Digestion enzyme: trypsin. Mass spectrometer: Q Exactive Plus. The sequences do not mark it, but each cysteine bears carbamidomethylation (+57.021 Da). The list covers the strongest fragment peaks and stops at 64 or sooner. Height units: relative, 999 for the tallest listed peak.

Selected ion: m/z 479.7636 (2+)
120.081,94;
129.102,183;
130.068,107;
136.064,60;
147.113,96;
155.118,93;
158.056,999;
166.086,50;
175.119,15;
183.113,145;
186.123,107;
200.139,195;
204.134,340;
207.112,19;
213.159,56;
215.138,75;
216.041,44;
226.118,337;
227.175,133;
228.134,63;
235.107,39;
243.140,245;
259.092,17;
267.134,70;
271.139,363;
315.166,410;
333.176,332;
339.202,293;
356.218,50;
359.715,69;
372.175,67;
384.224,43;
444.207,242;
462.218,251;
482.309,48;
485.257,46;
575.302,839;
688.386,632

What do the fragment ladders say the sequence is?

The precursor at m/z 479.7636 with charge 2+ has a neutral mass of 957.513 Da.

y series (read from the C-terminus; start 19.018, water plus a proton):
y1 147.113: +128.095 = K
y2 204.134: +57.021 = G
y3 333.176: +129.042 = E
y4 462.218: +129.042 = E
y5 575.302: +113.084 = L/I
y6 688.386: +113.084 = L/I
Gap from the last y ion to MH+: 270.13 = a gap that fits N + R (order open)

We read the b series from the N-terminus, starting from a proton (1.007):
b1 158.056: +157.049 = N with the terminal +43.01
b2 271.139: +113.083 = L/I
b3 384.224: +113.085 = L/I

We match the spectrum to [Carbamyl]-NIILEEGK, calculated mass 957.513 Da. The masses do not tell L from I, so that choice is not read from the ladders.

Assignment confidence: 0.90
Peak identities: 129.102 y1-H2O+; 147.113 y1+; 158.056 b1+; 186.123 y2-H2O+; 204.134 y2+; 227.175 internal II; 259.092 internal EE; 271.139 b2+; 315.166 y3-H2O+; 333.176 y3+; 356.218 internal ILE; 372.175 internal LEE; 384.224 b3+; 444.207 y4-H2O+; 462.218 y4+; 485.257 internal ILEE; 575.302 y5+; 688.386 y6+